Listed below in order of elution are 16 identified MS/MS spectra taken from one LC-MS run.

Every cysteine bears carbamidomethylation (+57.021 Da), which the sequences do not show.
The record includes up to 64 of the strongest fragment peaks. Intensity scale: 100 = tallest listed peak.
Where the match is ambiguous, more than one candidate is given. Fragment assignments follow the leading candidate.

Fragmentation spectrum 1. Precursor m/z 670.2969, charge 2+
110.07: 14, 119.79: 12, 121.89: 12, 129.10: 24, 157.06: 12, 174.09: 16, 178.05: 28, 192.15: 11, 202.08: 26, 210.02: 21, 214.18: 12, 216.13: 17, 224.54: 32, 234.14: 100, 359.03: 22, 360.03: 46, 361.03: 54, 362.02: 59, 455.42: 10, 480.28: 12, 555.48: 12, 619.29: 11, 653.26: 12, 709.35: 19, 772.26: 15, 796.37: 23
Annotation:
129.10	y1-H2O
174.09	a2
202.08	b2
216.13	y2-H2O
234.14	y2
480.28	y4
709.35	y6
796.37	y7
Putative peptide: NSNNNSDNFVSK
Match confidence: probable
Calculated monoisotopic mass: 1338.5800 Da
Bond coverage: 5 of 11

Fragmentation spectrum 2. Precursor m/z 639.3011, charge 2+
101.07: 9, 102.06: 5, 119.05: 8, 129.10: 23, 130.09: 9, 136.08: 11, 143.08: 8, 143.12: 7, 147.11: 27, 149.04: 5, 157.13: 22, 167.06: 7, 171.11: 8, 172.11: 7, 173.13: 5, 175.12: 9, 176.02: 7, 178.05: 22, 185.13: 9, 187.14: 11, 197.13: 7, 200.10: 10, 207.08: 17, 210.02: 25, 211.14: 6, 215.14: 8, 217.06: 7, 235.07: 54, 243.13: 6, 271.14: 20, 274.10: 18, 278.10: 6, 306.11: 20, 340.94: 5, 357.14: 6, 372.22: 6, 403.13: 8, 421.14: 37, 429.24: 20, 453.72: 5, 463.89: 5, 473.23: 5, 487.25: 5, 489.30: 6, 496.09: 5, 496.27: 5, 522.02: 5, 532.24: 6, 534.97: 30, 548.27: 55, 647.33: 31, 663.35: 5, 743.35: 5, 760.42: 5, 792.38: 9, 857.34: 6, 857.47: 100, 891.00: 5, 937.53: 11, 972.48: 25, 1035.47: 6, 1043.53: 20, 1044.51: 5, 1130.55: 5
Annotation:
101.07	Imm-Q
102.06	Imm-E
129.10	y1-H2O
130.09	y1-NH3
147.11	y1
207.08	a2
211.14	int(PL)
217.06	b2-H2O
235.07	b2
274.10	int(SAD)
306.11	b3
357.14	b4-CH4SO
403.13	b4-H2O
421.14	b4
429.24	y8^2+
473.23	y4-H2O
496.27	int(PLVGE)
548.27	y5
647.33	y6
760.42	y7
857.47	y8
972.48	y9
1043.53	y10
1130.55	y11
Putative peptide: M[+15.9949]SADPLVGEQSK
Match confidence: probable
Calculated monoisotopic mass: 1276.5969 Da
Bond coverage: 8 of 11

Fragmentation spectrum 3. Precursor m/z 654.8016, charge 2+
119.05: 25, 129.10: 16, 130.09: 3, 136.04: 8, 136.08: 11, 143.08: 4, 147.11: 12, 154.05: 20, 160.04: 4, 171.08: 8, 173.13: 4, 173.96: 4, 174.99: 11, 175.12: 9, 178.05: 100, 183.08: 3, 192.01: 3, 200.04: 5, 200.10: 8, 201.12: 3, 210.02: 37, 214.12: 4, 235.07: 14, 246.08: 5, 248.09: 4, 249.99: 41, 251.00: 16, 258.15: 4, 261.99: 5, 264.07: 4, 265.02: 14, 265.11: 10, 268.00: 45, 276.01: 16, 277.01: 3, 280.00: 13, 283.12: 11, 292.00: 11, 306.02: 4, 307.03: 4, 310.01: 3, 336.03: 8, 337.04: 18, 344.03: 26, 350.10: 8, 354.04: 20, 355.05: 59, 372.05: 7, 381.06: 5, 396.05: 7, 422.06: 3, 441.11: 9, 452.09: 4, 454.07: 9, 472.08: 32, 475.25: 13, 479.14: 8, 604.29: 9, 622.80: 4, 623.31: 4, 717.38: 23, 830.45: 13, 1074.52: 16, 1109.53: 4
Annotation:
129.10	y1-H2O
130.09	y1-NH3
147.11	y1
171.08	b2-CH4SO
235.07	b2
258.15	y2-H2O
350.10	b3
475.25	y4
479.14	b4
604.29	y5
622.80	prec-CH4SO^2+
623.31	prec-CH4SO^2+ iso1
717.38	y6
830.45	y7
1074.52	y9
Putative peptide: SM[+15.9949]DEILEAQEK
Match confidence: probable
Calculated monoisotopic mass: 1307.5915 Da
Bond coverage: 7 of 10

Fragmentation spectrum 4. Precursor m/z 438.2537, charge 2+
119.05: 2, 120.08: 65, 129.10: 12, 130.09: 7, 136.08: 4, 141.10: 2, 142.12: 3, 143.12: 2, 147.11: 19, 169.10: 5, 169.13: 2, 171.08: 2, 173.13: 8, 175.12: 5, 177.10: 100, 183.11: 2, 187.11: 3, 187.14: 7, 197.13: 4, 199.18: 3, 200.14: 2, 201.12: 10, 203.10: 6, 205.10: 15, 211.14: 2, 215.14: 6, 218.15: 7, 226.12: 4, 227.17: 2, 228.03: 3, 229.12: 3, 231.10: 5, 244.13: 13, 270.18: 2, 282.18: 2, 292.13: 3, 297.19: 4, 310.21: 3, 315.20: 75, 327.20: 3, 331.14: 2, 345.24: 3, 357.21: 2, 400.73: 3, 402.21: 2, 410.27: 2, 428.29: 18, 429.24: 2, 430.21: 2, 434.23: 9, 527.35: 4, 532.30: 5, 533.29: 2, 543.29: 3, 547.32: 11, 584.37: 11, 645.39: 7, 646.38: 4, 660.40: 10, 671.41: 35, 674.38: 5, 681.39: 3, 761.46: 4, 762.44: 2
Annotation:
120.08	Imm-F
129.10	y1-H2O
130.09	y1-NH3
141.10	int(PA-CO)
147.11	y1
169.10	int(PA)
177.10	a2
200.14	y2-H2O
201.12	y2-NH3
205.10	b2
211.14	int(LP)
218.15	y2
226.12	int(SGV-H2O)
244.13	int(SGV)
270.18	int(GVL)
282.18	int(LPA)
292.13	b3
297.19	y3-H2O
310.21	int(VLP)
315.20	y3
327.20	y7-H2O^2+
331.14	b4-H2O
357.21	int(SGVL)
400.73	y8-H2O^2+
410.27	y4-H2O
428.29	y4
429.24	prec-H2O^2+
430.21	b5-H2O
527.35	y5
543.29	b6-H2O
584.37	y6
671.41	y7
Putative peptide: GFSGVLPAK
Match confidence: confident
Calculated monoisotopic mass: 874.4913 Da
Bond coverage: 7 of 8

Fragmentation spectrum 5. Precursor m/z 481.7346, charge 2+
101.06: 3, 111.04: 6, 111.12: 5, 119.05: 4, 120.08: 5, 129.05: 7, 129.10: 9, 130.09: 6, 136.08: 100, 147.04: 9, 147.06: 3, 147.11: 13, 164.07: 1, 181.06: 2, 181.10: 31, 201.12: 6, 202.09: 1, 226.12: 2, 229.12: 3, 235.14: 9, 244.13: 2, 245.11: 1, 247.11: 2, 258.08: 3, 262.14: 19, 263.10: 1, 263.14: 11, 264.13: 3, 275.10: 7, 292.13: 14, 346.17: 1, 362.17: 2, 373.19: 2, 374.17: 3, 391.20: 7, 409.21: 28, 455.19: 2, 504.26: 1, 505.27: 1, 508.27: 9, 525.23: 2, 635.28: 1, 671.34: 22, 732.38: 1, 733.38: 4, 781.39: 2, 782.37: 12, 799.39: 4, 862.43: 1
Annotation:
120.08	Imm-F
129.10	y1-H2O
130.09	y1-NH3
136.08	Imm-Y
147.11	y1
235.14	int(YV-CO)
244.13	y2-H2O
245.11	y2-NH3
262.14	y2
263.10	int(FD)
263.14	int(YV)
264.13	a2
275.10	b2-NH3
292.13	b2
362.17	int(VFD)
391.20	y3-H2O
409.21	y3
455.19	b3
508.27	y4
525.23	int(YVFD)
671.34	y5
781.39	y6-H2O
782.37	y6-NH3
799.39	y6
Putative peptide: YQYVFDK
Match confidence: confident
Calculated monoisotopic mass: 961.4545 Da
Bond coverage: 6 of 6

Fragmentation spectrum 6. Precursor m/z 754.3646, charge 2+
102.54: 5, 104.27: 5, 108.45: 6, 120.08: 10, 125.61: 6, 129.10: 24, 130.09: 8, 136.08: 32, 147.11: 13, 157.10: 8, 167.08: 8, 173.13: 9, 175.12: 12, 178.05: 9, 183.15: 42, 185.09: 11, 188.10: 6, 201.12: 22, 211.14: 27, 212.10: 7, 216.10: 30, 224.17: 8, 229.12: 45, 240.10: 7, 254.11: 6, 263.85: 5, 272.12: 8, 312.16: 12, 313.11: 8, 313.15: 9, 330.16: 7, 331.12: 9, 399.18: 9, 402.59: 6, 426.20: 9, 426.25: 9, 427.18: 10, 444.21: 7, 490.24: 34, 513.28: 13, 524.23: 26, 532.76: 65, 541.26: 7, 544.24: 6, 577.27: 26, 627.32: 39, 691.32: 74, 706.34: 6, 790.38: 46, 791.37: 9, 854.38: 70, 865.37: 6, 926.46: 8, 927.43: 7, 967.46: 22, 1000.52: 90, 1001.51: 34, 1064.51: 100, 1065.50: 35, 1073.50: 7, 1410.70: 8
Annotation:
136.08	Imm-Y
157.10	int(SP-CO)
167.08	int(SP-H2O)
175.12	y1
183.15	int(PL-CO)
185.09	int(SP)
188.10	int(TN-CO)
201.12	a2
211.14	int(PL)
212.10	int(NP)
216.10	int(TN)
229.12	b2
312.16	b3-H2O
313.11	int(DTN-H2O)
313.15	int(TNP)
330.16	b3
331.12	int(DTN)
426.20	b4-H2O
426.25	y4-CH4SO
427.18	b4-NH3
444.21	b4
490.24	y4
513.28	y5-CH4SO
524.23	b5-NH3
532.76	y9^2+
541.26	b5
577.27	y5
627.32	y6-CH4SO
691.32	y6
790.38	y7-CH4SO
854.38	y7
967.46	y8
1000.52	y9-CH4SO
1064.51	y9
Putative peptide: IDTNPLYNSPAM[+15.9949]R
Match confidence: confident
Calculated monoisotopic mass: 1506.7137 Da
Bond coverage: 9 of 12

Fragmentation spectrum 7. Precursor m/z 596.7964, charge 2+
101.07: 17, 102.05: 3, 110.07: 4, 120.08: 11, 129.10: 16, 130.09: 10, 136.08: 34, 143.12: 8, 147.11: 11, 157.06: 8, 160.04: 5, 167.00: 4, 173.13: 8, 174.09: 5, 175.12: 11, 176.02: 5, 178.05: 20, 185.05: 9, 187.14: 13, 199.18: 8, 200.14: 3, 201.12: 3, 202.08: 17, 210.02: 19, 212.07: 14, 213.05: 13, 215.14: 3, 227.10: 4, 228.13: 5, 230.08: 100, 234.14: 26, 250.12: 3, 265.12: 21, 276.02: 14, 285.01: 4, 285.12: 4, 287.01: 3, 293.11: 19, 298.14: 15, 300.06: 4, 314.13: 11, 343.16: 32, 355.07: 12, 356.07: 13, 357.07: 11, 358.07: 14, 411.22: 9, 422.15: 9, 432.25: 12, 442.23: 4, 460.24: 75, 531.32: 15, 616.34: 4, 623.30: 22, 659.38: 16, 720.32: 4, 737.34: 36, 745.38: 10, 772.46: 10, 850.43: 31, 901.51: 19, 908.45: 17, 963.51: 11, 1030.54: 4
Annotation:
102.05	Imm-E
129.10	y1-H2O
130.09	y1-NH3
136.08	Imm-Y
147.11	y1
200.14	int(NL-CO)
202.08	a2
212.07	b2-H2O
213.05	b2-NH3
227.10	int(PE)
228.13	int(NL)
230.08	b2
234.14	y2
314.13	int(PES)
343.16	b3
442.23	y4-H2O
460.24	y4
623.30	y5
720.32	y6-NH3
737.34	y6
850.43	y7
963.51	y8
Putative peptide: DNLLNYPESK
Match confidence: confident
Calculated monoisotopic mass: 1191.5772 Da
Bond coverage: 7 of 9
Further peaks fit a co-eluting peptide: YEELQVTVGR, charge 2, m/z 597.31; its peaks: y1 175.12, b2 293.11, b3 422.15, y4 432.25, y5 531.32, y6 659.38, y7 772.46, y8 901.51

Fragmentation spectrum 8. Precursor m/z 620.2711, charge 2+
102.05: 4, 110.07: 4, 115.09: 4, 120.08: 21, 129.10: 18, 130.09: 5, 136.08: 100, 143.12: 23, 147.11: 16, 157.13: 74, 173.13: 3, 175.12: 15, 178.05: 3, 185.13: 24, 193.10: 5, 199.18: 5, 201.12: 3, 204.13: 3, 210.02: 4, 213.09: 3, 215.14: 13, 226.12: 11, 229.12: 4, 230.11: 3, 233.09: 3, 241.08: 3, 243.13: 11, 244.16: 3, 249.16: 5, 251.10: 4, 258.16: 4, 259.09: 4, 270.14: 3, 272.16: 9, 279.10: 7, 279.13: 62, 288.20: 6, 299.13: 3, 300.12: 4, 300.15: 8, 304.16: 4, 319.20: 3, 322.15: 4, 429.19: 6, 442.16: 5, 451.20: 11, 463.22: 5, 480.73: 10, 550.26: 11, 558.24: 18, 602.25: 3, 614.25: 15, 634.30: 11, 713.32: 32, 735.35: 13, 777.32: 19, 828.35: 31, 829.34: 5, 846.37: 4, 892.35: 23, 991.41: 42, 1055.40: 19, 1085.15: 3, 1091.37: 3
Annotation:
102.05	Imm-E
136.08	Imm-Y
157.13	a2
175.12	y1
185.13	b2
258.16	y2-CH4SO
322.15	y2
442.16	int(YDY)
451.20	y3
463.22	b4
550.26	y4-CH4SO
614.25	y4
713.32	y5-CH4SO
777.32	y5
828.35	y6-CH4SO
892.35	y6
991.41	y7-CH4SO
1055.40	y7
Putative peptide: ALYDYYEM[+15.9949]R
Match confidence: confident
Calculated monoisotopic mass: 1238.5278 Da
Bond coverage: 7 of 8

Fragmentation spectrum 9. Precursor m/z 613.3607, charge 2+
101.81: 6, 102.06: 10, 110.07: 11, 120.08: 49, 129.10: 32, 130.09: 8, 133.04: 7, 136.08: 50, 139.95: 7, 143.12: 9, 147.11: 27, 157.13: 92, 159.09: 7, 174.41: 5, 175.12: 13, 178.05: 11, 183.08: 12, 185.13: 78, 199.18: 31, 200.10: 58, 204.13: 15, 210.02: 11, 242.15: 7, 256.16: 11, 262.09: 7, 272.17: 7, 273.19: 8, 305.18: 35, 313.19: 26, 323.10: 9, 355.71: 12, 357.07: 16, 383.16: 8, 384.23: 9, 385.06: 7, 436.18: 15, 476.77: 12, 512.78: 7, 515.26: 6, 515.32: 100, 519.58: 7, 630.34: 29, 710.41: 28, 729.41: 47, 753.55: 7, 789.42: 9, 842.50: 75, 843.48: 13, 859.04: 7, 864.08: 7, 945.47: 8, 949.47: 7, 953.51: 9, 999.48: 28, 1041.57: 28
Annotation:
129.10	y1-H2O
130.09	y1-NH3
147.11	y1
157.13	a2
185.13	b2
200.10	int(AQ)
204.13	y2
242.15	int(QI)
256.16	b3
305.18	y3
313.19	int(IAQ)
384.23	b4
476.77	y9-H2O^2+
512.78	y10-NH3^2+
515.32	y5
630.34	y6
729.41	y7
842.50	y8
1041.57	y10
Putative peptide: AIAQIVDPITGK
Match confidence: confident
Calculated monoisotopic mass: 1224.7078 Da
Bond coverage: 9 of 11

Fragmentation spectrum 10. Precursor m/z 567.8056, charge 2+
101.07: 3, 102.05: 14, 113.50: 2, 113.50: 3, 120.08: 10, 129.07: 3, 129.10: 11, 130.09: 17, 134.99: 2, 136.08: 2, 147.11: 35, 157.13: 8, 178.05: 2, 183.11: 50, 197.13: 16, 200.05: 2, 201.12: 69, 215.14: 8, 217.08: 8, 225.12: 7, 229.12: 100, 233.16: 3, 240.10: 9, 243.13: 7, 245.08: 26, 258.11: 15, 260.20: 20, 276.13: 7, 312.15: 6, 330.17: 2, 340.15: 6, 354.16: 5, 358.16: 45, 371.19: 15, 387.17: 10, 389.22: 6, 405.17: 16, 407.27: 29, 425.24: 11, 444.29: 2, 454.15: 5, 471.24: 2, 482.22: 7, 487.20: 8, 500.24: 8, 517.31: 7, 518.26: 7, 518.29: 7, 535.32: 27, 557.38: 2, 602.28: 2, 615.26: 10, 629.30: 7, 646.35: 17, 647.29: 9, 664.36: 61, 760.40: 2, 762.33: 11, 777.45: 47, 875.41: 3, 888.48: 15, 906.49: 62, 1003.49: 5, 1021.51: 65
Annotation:
101.07	Imm-Q
102.05	Imm-E
120.08	Imm-F
129.10	y1-H2O
130.09	y1-NH3
147.11	y1
201.12	a2
215.14	int(EI-CO)
217.08	int(DE-CO)
225.12	int(EI-H2O)
229.12	b2
240.10	int(EQ-H2O)
243.13	int(EI)
245.08	int(DE)
258.11	int(EQ)
260.20	y2
276.13	int(QF)
330.17	a3
340.15	b3-H2O
358.16	b3
371.19	int(IEQ)
387.17	int(EQF-H2O)
389.22	int(QFI)
405.17	int(EQF)
407.27	y3
471.24	b4
487.20	int(DEIE)
517.31	y4-H2O
518.26	int(IEQF)
518.29	y4-NH3
535.32	y4
646.35	y5-H2O
664.36	y5
777.45	y6
875.41	b7
888.48	y7-H2O
906.49	y7
1021.51	y8
Putative peptide: LDEIEQFIK
Match confidence: confident
Calculated monoisotopic mass: 1133.5968 Da
Bond coverage: 8 of 8

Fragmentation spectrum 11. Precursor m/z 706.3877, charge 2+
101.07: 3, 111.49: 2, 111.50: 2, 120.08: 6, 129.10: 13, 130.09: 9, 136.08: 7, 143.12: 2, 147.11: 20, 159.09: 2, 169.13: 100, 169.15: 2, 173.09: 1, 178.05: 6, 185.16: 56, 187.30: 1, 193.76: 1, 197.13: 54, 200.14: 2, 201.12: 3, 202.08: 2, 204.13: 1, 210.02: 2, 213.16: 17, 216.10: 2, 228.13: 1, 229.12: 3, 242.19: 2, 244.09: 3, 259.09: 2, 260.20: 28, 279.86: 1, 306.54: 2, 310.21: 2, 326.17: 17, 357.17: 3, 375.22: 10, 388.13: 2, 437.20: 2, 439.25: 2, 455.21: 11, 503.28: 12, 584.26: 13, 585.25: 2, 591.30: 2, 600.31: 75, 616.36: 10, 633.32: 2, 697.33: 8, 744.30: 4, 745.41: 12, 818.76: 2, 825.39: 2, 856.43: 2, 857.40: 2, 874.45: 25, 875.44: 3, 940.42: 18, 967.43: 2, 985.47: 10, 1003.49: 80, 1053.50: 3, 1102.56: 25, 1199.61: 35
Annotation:
101.07	Imm-Q
129.10	y1-H2O
130.09	y1-NH3
147.11	y1
169.13	int(VP-CO)
185.16	a2
197.13	int(VP)
201.12	int(VE-CO)
213.16	b2
216.10	int(QD-CO)
229.12	int(VE)
242.19	y2-H2O
244.09	int(QD)
259.09	int(EE)
260.20	y2
310.21	b3
326.17	int(PVE)
357.17	int(IQD)
375.22	y3
388.13	int(EEE)
455.21	int(PVEE)
503.28	y4
584.26	int(PVEEE)
591.30	y10-H2O^2+
600.31	y10^2+
616.36	y5
697.33	int(PVEEEI)
745.41	y6
874.45	y7
985.47	y8-H2O
1003.49	y8
1102.56	y9
1199.61	y10
Putative peptide: LVPVEEEIQDLK
Match confidence: confident
Calculated monoisotopic mass: 1410.7606 Da
Bond coverage: 10 of 11

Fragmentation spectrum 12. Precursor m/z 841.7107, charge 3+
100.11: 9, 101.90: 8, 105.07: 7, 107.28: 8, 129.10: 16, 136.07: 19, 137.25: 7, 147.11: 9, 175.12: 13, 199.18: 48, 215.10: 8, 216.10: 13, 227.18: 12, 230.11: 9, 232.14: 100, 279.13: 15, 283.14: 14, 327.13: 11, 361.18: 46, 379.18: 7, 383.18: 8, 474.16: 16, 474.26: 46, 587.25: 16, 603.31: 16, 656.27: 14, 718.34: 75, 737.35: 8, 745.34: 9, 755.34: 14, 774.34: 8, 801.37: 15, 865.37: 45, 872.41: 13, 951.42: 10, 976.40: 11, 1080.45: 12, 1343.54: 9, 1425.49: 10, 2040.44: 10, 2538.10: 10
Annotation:
175.12	y1
199.18	a2
215.10	int(VD)
216.10	int(SQ)
227.18	b2
232.14	y2
327.13	int(PDN)
361.18	y3
474.16	int(PDNM[+15.9949])
474.26	y4
587.25	int(PDNM[+15.9949]L)
603.31	y5
718.34	y6
801.37	y7-CH4SO
865.37	y7
976.40	y8-NH3
1080.45	y9
Putative peptide: LLPDNM[+15.9949]LSVVDDDSQM[+15.9949]DELEGR
Match confidence: probable
Calculated monoisotopic mass: 2522.1152 Da
Bond coverage: 9 of 21

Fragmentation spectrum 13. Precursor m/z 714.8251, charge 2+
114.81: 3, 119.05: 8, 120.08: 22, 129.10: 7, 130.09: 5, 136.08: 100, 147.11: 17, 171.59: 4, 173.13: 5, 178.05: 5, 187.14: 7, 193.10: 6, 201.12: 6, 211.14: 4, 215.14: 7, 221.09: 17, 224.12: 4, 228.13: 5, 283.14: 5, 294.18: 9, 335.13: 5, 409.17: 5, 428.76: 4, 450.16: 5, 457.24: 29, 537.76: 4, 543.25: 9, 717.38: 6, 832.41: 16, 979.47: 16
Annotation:
120.08	Imm-F
129.10	y1-H2O
130.09	y1-NH3
136.08	Imm-Y
147.11	y1
193.10	a2
221.09	b2
294.18	y2
335.13	b3
450.16	b4
457.24	y3
717.38	y5
832.41	y6
979.47	y7
Putative peptide: YGNDFDFIYFK
Match confidence: confident
Calculated monoisotopic mass: 1427.6398 Da
Bond coverage: 8 of 10

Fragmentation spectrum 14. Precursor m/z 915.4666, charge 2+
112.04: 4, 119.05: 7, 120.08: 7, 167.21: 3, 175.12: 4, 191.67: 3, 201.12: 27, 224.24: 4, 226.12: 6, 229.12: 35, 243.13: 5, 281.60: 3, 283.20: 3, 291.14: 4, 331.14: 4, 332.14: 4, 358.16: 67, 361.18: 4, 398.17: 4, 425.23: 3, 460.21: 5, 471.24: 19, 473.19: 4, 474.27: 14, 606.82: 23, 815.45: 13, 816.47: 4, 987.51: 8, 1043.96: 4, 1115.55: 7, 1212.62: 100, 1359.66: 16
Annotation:
120.08	Imm-F
175.12	y1
201.12	a2
226.12	int(PQ)
229.12	b2
243.13	int(IE)
358.16	b3
361.18	y3
471.24	b4
474.27	y4
606.82	y11^2+
815.45	y7
987.51	y9
1212.62	y11
Putative peptide: DIELFPQGDLVEIGER
Match confidence: confident
Calculated monoisotopic mass: 1828.9207 Da
Bond coverage: 9 of 15

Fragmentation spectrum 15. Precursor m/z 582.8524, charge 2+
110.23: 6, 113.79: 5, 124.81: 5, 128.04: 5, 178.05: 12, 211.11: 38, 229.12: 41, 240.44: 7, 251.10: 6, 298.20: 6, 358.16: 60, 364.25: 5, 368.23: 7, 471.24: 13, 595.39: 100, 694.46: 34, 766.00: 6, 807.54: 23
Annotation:
211.11	b2-H2O
229.12	b2
298.20	y5^2+
358.16	b3
368.23	y3-NH3
471.24	b4
595.39	y5
694.46	y6
807.54	y7
Putative peptide: [+42.0106]-SVEIVPLPLR
Match confidence: probable
Calculated monoisotopic mass: 1163.6914 Da
Bond coverage: 4 of 9

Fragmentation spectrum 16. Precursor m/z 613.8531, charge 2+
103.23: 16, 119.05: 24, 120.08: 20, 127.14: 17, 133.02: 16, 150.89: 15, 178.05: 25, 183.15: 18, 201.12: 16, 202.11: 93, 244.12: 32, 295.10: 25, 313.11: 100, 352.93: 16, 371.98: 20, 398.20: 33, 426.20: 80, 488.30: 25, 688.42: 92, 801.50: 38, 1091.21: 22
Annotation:
201.12	int(IS)
295.10	b3-H2O
313.11	b3
398.20	a4
426.20	b4
488.30	y4
688.42	y6
801.50	y7
Putative peptide: [-17.0265]-QSNLISIVLEK
Match confidence: probable
Calculated monoisotopic mass: 1225.6918 Da
Bond coverage: 4 of 10

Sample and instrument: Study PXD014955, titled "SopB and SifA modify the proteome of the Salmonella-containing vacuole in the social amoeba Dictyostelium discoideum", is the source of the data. The study's record names Dictyostelium discoideum and Salmonella enterica subsp. enterica serovar Typhimurium str. 14028S. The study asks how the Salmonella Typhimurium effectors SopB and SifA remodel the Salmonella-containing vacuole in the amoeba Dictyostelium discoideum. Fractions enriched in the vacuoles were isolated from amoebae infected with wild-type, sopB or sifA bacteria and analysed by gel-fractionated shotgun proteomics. Recorded for this sample: fraction: gel slice 1. Enzyme: trypsin. Instrument: Q Exactive, HCD.